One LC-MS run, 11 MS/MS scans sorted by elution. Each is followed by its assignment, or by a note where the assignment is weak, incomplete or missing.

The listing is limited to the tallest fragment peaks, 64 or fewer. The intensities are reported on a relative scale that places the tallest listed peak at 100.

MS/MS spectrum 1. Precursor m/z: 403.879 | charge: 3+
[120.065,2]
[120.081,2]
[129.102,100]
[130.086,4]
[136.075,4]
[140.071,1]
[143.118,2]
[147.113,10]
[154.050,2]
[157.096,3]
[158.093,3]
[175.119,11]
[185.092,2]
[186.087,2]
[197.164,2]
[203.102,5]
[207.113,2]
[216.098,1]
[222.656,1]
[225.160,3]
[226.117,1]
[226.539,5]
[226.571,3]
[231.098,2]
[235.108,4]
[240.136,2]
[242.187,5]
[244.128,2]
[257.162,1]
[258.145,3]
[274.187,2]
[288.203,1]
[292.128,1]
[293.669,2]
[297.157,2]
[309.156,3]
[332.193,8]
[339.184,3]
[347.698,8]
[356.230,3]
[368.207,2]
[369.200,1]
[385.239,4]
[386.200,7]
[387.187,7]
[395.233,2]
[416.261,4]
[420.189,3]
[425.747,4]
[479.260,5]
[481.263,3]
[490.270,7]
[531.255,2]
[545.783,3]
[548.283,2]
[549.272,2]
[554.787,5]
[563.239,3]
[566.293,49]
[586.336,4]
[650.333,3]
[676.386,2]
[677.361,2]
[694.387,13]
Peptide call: TEEYKDRLR [highly likely, 90%]
Peaks accounted for:
immonium Y 136.075
y1-NH3 158.093
y1 175.119
a2 203.102
y3++ 222.656
b2 231.098
y2 288.203
y6++ 425.747
y7-H2O++ 481.263
y7++ 490.270
y8-H2O++ 545.783
y8++ 554.787

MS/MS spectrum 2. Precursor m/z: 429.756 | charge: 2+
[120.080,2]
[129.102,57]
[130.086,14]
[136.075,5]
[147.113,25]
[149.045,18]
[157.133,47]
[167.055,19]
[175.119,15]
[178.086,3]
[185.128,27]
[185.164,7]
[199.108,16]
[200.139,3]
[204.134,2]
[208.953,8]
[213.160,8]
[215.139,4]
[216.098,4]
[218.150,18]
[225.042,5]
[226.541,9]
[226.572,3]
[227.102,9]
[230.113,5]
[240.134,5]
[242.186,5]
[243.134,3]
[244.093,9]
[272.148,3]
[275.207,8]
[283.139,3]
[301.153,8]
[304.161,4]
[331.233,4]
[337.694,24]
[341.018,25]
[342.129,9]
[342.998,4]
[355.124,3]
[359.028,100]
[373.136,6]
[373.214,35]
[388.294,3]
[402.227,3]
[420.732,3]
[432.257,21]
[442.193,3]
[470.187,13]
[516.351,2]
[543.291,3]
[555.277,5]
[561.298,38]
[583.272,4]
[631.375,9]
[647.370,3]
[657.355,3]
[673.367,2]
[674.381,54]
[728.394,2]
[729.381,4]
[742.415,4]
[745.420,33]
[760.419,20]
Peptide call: LALEKER [almost certain, 99%]
Peaks accounted for:
a2 157.133
y1 175.119
b2 185.128
y4-H2O++ 272.148
y2 304.161
y5++ 337.694
y6++ 373.214
y3 432.257
y4-H2O 543.291
y4 561.298
y5-NH3 657.355
y5 674.381
y6-NH3 728.394
y6 745.420

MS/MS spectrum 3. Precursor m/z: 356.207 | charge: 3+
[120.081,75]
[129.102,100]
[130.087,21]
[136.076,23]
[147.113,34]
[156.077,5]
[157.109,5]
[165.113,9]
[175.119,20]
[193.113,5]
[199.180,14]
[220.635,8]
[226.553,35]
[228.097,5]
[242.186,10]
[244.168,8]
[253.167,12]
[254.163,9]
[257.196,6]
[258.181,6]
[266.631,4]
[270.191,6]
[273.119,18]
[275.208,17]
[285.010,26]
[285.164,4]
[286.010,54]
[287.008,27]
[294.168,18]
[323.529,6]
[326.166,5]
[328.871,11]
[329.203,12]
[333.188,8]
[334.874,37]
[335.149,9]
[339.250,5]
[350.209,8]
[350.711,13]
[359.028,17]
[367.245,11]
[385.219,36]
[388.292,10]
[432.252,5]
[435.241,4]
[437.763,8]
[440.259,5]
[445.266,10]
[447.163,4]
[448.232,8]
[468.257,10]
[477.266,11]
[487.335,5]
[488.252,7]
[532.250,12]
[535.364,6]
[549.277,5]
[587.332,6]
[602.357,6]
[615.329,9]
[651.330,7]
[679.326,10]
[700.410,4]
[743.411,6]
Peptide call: IRDM[+15.9949]FLKK [almost certain, 99%]
Peaks accounted for:
immonium F 120.081
y1-H2O 129.102
y1-NH3 130.087
y1 147.113
b3++ 193.113
b2-NH3 253.167
y2-H2O 257.196
y2-NH3 258.181
b4++ 266.631
b2 270.191
y2 275.208
y5-NH3++ 333.188
parent-CH4SO+++ 334.874
b3 385.219
y3 388.292
y7-CH4SO++ 445.266
y7-H2O++ 468.257
y7++ 477.266
b4 532.250
y4 535.364
b5-CH4SO 615.329
a5 651.330
b5 679.326

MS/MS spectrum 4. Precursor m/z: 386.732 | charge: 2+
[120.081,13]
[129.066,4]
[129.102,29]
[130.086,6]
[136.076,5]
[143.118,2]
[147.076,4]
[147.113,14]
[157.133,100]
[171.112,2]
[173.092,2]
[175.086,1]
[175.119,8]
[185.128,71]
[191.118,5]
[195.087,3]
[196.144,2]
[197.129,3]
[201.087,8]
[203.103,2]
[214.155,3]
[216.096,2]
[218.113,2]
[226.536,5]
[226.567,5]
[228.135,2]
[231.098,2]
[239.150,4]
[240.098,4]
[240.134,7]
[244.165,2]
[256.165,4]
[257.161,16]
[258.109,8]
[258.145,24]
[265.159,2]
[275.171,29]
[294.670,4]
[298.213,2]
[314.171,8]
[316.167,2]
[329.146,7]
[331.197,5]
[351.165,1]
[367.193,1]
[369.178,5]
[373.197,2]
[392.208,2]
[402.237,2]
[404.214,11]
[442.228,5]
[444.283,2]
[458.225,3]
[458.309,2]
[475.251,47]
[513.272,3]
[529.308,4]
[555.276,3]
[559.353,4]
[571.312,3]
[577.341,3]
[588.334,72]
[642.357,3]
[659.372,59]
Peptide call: LALAEQK [almost certain, 99%]
Peaks accounted for:
y1-H2O 129.102
y1-NH3 130.086
y1 147.113
a2 157.133
AE-CO internal 173.092
b2 185.128
AE internal 201.087
EQ-H2O internal 240.098
ALA internal 256.165
y2-H2O 257.161
EQ internal 258.109
y2-NH3 258.145
y2 275.171
y5++ 294.670
b3 298.213
LAE internal 314.171
AEQ internal 329.146
y3 404.214
LAEQ internal 442.228
y4-NH3 458.225
y4 475.251
y5-NH3 571.312
y5 588.334
y6 659.372

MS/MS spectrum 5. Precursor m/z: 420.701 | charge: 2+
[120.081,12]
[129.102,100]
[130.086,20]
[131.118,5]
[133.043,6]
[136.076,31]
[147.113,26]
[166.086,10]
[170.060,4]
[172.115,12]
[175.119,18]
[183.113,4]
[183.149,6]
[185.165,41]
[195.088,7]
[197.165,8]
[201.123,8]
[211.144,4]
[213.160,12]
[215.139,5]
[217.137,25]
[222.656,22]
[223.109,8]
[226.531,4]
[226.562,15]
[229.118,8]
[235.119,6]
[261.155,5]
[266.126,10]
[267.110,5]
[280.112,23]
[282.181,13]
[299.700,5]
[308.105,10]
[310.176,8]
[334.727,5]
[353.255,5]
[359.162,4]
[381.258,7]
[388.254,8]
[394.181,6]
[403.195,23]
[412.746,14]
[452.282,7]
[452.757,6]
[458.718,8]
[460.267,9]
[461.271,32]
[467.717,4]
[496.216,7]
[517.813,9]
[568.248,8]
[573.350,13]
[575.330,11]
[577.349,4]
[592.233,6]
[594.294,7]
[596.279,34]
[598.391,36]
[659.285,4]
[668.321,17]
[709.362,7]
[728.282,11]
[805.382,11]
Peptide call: VM[+15.9949]SLC[+57.0215]SK [highly likely, 90%]
Peaks accounted for:
y1-H2O 129.102
y1-NH3 130.086
immonium C(cam) 133.043
y1 147.113
b2-CH4SO 183.113
y3 394.181
y5 594.294

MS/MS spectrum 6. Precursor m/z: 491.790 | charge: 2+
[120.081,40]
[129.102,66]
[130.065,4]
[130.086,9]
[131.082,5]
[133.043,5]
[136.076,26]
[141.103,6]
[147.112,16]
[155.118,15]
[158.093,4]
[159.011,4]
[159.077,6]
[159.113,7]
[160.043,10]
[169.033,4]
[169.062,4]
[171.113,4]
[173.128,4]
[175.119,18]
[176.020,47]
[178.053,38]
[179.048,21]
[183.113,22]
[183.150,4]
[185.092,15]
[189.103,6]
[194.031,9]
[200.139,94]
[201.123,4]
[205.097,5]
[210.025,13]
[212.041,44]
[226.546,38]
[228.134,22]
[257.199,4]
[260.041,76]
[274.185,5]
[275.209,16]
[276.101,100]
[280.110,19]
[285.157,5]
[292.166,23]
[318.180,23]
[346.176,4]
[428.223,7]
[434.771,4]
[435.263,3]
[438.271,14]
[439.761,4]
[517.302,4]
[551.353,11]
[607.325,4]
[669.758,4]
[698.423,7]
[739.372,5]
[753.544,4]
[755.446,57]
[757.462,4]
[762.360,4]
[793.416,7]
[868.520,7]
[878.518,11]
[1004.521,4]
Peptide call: NLGFIYKK [almost certain, 99%]
Peaks accounted for:
immonium F 120.081
y1-H2O 129.102
y1-NH3 130.086
immonium Y 136.076
y1 147.112
a2 200.139
b2 228.134
y2-H2O 257.199
y2 275.209
b3 285.157
LGF internal 318.180
y7++ 434.771
y3 438.271
y4 551.353
y5 698.423
y6 755.446
y7 868.520

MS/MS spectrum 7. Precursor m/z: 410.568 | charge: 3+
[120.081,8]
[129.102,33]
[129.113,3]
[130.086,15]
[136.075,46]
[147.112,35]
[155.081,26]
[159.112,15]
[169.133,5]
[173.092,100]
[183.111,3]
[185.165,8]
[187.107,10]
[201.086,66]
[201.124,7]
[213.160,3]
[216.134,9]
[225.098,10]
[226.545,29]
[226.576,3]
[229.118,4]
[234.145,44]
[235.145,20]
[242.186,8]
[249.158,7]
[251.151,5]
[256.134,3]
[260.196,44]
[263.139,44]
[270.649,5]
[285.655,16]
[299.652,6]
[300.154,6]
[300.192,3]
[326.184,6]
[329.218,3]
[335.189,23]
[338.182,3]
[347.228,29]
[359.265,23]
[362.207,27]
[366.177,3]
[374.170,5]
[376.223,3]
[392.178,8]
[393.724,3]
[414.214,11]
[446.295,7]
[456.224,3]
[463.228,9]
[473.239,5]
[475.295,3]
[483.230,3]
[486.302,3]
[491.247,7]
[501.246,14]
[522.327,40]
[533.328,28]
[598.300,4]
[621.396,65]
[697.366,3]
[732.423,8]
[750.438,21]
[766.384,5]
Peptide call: YIHSPVSVISK [almost certain, 99%]
Peaks accounted for:
y1-H2O 129.102
y1-NH3 130.086
immonium Y 136.075
y1 147.112
y2-H2O 216.134
y2 234.145
a2 249.158
b5++ 299.652
SVI internal 300.192
y3-H2O 329.218
IHS internal 338.182
y3 347.228
b3 414.214
y4 446.295
b4-H2O 483.230
b4 501.246
y5 533.328
b5 598.300
b6 697.366
b7-H2O 766.384
Probably mixed in: AEVYVLK [z=2] - b2 201.086, y2 260.196, b3 300.154, y3 359.265, y4 522.327, y5 621.396, y6 750.438

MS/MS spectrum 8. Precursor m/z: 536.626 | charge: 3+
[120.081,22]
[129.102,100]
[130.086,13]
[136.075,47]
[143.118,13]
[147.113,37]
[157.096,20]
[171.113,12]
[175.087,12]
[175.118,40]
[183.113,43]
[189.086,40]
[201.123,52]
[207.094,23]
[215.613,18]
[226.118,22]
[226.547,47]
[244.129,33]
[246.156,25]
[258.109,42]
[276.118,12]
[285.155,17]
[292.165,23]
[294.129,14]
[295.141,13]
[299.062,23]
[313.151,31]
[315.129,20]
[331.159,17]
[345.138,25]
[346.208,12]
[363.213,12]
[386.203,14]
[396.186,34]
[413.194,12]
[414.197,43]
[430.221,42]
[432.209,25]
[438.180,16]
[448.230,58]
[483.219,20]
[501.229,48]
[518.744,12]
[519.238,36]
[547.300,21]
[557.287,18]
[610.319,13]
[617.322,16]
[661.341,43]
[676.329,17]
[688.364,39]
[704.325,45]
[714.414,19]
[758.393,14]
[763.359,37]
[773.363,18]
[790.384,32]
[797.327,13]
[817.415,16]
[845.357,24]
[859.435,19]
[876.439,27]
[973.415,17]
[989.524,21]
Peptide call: EVVYKIISSQDAQK [highly likely, 90%]
Peaks accounted for:
y1-H2O 129.102
y1-NH3 130.086
immonium Y 136.075
y1 147.113
a2 201.123
y3 346.208
y6 676.329
b6-H2O 714.414
y7 763.359
y8 876.439
y9 989.524

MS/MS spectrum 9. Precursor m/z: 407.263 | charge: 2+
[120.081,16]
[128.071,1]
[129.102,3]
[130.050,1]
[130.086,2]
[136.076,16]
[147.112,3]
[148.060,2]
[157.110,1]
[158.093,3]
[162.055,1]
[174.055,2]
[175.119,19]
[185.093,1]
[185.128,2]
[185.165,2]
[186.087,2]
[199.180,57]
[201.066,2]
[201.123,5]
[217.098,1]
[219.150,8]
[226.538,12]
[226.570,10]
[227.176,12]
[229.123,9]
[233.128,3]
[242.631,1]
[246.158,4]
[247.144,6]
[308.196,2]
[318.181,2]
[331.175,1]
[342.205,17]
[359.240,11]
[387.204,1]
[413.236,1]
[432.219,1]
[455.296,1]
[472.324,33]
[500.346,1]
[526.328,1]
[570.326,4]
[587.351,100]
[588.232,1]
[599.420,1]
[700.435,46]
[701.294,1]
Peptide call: ILDILAR [about even, 50%]; alternatively LLDLLAR [about even, 50%]
Peaks accounted for under the best match:
y1-H2O 157.110
y1-NH3 158.093
y1 175.119
LA internal 185.128
a2 199.180
b2 227.176
y2 246.158
b3 342.205
y3 359.240
y4-NH3 455.296
y4 472.324
y5-NH3 570.326
y5 587.351
y6 700.435

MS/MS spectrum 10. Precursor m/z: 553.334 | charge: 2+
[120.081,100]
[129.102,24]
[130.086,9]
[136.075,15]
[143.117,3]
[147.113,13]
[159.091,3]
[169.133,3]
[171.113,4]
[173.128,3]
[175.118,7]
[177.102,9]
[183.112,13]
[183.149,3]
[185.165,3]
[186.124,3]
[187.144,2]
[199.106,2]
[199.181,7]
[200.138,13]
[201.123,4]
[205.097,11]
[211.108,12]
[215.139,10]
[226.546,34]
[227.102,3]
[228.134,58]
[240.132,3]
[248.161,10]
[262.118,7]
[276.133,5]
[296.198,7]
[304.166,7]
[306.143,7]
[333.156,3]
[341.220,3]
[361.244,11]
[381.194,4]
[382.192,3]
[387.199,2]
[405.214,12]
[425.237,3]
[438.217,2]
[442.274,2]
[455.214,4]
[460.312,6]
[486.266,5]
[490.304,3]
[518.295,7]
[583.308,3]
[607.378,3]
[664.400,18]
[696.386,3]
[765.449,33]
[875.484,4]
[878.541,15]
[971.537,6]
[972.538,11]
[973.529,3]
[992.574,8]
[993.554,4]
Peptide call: LNITGFVITK [almost certain, 99%]
Peaks accounted for:
immonium F 120.081
y1-H2O 129.102
y1-NH3 130.086
y1 147.113
GF-CO internal 177.102
IT-CO internal 187.144
a2 200.138
GF internal 205.097
b2-NH3 211.108
IT internal 215.139
b2 228.134
y2 248.161
GFV internal 304.166
TGF internal 306.143
b3 341.220
y3 361.244
TGFV internal 405.214
b4-NH3 425.237
y4 460.312
y5 607.378
y6 664.400
y7 765.449
y8 878.541
y9 992.574

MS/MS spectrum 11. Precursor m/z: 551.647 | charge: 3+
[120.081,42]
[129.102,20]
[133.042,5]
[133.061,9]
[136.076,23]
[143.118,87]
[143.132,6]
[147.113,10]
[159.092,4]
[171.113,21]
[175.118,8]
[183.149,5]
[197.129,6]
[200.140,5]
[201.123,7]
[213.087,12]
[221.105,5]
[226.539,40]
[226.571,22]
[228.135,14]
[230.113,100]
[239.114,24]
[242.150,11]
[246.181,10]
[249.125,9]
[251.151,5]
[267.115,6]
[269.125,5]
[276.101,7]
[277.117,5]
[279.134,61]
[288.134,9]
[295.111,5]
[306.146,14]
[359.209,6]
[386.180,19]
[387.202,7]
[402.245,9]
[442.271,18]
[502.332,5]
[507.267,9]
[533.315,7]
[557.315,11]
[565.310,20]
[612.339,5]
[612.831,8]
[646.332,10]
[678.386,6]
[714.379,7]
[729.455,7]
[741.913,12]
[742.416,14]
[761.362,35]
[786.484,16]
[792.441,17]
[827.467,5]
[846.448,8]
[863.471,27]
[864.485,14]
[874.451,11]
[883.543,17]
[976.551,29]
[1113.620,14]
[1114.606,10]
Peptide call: GLGALQHLANIYLNR [almost certain, 99%]
Peaks accounted for:
immonium Y 136.076
a2 143.118
b2 171.113
y1 175.118
a3 200.140
b3 228.135
LGA internal 242.150
y3 402.245
y9++ 557.315
y4 565.310
y10-NH3++ 612.831
y5 678.386
y13++ 741.913
y13++ isotope 742.416
y6 792.441
y7-NH3 846.448
y7 863.471
y8 976.551
y9 1113.620

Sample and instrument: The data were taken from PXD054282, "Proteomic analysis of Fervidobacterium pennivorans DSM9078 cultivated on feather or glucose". Sampled organism(s): Fervidobacterium pennivorans DSM 9078. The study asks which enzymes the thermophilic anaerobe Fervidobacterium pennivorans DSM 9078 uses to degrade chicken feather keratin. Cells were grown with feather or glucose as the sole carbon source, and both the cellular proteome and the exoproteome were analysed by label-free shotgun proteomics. Recorded for this sample: strain: DSM 9078; genome: CP003260. The sample was digested using trypsin. Instrument: Orbitrap Exploris 480.